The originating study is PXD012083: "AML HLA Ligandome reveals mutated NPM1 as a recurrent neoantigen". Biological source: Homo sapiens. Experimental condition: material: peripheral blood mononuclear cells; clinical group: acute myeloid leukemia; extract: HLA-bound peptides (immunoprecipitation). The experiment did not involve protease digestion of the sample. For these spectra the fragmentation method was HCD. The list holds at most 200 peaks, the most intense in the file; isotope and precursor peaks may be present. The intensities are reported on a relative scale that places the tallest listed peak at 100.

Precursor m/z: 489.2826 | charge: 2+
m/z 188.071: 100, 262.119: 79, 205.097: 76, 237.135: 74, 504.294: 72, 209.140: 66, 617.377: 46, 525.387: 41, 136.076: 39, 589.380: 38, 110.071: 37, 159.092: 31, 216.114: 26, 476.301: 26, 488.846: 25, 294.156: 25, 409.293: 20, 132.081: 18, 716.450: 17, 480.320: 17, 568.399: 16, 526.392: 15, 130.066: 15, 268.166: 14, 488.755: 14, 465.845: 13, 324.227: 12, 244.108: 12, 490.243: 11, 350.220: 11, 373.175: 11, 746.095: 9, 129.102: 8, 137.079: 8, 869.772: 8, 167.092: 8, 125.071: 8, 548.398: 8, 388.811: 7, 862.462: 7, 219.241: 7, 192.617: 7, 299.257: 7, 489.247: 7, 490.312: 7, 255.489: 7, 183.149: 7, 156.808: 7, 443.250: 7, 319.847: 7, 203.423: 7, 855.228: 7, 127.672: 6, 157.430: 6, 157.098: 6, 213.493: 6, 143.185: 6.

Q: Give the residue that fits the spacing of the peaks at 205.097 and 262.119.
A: The interval measures 57.022 and matches glycine (G), residue mass 57.021.

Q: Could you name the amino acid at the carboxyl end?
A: It is tryptophan (W).

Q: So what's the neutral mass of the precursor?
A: In daltons, 976.551, from (m/z − 1.00728) × 2.

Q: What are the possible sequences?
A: HVGPILVGW - very high

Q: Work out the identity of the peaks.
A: y1 (205.097) | y2 (262.119) | b2 (237.135) | b3 (294.156) | b5 (504.294) | b6 (617.377) | b7 (716.450) | y2-H2O (244.108) | a2 (209.140) | a5 (476.301) | a6 (589.380) | int VG-CO (129.102) | int VG (157.098) | int GPI (268.166) | int PIL (324.227) | int PILVG (480.320) | immonium H (110.071) | immonium W (159.092)

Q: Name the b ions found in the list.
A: b2, b3, b5, b6 and b7.

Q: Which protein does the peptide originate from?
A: Rho guanine nucleotide exchange factor 3 (ARHGEF3, Q9NR81), residues 196 to 204.

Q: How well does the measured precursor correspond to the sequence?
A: theoretical_mz=489.2820; error=+1.2 ppm.

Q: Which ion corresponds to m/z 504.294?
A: m/z 504.294 is labelled b5, which refers to the first 5 residues (HVGPI), charge 1+.